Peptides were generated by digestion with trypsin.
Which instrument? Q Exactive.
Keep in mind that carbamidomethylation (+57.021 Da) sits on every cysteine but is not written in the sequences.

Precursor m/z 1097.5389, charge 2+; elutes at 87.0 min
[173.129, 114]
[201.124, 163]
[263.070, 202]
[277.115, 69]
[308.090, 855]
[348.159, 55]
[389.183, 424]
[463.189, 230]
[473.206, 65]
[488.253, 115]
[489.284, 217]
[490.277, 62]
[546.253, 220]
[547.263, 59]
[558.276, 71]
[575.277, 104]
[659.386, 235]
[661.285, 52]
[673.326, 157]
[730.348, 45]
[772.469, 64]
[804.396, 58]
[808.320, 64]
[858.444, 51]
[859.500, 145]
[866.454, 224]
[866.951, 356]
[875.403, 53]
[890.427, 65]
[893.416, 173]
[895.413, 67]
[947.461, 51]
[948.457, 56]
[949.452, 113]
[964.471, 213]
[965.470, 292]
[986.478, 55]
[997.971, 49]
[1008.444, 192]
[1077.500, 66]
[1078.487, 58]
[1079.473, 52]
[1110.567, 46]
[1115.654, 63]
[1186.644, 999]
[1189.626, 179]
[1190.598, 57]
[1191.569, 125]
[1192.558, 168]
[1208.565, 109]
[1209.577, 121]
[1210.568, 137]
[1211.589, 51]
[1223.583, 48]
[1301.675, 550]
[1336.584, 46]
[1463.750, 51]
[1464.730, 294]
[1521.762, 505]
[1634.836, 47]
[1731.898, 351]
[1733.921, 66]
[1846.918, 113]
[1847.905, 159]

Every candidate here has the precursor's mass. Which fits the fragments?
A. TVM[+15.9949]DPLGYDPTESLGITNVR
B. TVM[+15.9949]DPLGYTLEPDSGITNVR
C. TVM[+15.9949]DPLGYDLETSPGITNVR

The answer is A. b and y ions matched to peaks: 19 for A, 15 for B and 17 for C.

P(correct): 99%
Assignments:
y4 489.28
y6 +GI 659.39
y7 +L 772.47
y8 +S 859.50
y11 +PTE 1186.64
y12 +D 1301.68
y13 +Y 1464.73
y14 +G 1521.76
y15 +L 1634.84
y16 +P 1731.90
y16++ 866.45
y17 +D 1846.92
b2 +TV 201.12
b3 +M[+15.9949] 348.16
b4 +D 463.19
b6 +PL 673.33
b7 +G 730.35
b8 +Y 893.42
b9 +D 1008.44
b8-H2O 875.40
a2 173.13
internal-M[+15.9949]D 263.07
internal-M[+15.9949]DPL 473.21
y16++ isotope 866.95